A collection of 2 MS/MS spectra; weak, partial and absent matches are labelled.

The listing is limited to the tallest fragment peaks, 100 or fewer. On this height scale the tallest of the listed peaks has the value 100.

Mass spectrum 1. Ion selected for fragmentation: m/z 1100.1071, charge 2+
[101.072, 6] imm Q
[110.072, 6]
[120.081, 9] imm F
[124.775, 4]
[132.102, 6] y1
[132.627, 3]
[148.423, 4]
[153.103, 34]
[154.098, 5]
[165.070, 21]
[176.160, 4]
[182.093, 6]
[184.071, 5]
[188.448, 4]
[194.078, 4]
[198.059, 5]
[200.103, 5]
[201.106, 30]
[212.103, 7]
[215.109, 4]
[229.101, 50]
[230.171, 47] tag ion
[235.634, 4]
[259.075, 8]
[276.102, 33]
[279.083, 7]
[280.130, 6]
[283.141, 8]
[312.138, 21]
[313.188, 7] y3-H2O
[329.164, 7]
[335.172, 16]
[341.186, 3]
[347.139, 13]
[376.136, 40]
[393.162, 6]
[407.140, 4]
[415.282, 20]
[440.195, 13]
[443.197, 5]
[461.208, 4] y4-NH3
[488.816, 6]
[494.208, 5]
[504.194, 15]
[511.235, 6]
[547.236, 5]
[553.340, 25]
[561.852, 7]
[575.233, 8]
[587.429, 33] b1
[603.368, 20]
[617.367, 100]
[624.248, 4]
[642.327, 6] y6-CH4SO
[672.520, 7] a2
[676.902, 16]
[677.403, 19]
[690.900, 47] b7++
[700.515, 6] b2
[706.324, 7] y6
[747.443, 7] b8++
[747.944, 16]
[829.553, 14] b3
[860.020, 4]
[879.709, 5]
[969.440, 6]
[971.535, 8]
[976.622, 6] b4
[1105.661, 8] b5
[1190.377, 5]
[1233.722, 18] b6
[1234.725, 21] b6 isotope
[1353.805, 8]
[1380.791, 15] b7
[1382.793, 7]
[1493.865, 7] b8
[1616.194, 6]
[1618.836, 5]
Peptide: (tmt)-K(tmt)IEFEQFLPMM(ox)QAI
Conf.: 80%
Alternatives: (tmt)-K(tmt)IEFEQFLPM(ox)MQAI (15%)

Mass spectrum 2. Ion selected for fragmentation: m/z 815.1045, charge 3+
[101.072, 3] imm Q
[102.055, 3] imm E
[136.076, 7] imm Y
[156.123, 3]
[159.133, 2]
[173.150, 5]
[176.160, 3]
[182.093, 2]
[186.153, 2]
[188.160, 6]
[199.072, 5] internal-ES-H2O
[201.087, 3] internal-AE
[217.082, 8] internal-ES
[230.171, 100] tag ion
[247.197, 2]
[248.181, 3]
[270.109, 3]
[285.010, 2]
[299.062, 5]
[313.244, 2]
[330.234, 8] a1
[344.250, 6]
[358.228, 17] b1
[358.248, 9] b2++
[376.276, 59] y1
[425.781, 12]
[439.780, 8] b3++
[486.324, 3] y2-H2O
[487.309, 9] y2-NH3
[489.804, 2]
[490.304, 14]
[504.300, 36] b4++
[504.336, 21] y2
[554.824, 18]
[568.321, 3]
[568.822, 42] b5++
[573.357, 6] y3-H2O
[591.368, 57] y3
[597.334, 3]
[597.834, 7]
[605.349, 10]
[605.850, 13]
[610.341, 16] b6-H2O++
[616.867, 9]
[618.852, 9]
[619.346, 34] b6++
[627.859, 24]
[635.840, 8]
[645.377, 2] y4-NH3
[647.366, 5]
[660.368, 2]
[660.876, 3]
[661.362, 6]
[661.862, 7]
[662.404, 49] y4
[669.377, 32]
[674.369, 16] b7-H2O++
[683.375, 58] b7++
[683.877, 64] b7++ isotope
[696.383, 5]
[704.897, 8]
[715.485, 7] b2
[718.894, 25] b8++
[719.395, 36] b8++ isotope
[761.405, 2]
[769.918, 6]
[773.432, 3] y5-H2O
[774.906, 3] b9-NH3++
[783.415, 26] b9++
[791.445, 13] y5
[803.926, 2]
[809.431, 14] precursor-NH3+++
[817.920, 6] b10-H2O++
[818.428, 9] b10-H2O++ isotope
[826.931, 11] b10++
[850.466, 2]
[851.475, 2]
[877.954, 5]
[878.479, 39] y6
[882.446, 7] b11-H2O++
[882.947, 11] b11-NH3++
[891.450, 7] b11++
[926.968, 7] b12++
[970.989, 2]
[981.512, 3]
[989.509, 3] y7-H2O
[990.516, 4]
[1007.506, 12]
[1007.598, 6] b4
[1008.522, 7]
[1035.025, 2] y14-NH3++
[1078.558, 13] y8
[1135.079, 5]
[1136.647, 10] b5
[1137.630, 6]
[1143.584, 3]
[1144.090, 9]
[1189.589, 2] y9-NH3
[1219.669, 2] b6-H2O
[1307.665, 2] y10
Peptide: (tmt)-QK(tmt)YEETQAESEASQK(tmt)
Conf.: 75%
Alternatives: none in contention

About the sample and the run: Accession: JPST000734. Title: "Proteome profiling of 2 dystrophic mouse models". The sample was prepared from Mus musculus. Sample conditions: strain: C57BL/6 background; material: tibialis anterior muscle; health: mixed: healthy and Duchenne muscular dystrophy models; time: 80 weeks of age; multiplexed genotypes: wild type, mdx, mdx52 (3 mice each); fraction: IEF fraction 53. The digestion used trypsin. Precursors were fragmented using HCD; instrument: Q Exactive.